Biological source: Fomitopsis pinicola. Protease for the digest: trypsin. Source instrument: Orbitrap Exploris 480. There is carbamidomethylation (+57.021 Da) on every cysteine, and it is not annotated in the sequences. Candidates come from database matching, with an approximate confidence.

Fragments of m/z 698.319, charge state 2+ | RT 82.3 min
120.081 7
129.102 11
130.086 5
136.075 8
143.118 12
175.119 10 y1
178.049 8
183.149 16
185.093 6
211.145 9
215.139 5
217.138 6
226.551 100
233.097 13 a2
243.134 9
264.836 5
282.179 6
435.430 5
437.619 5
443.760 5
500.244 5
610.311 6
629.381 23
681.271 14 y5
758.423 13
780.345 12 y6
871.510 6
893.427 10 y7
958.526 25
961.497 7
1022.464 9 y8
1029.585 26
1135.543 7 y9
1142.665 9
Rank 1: EMLELVDMEMR, very strong
Formula: C57H98N14O20S3 | Monoisotopic mass: 1394.6244 Da | Matched intensity: 17% | Cleavages seen: 6 of 10 | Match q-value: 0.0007 | Stretches of unproven order: E1-M2, D7-M10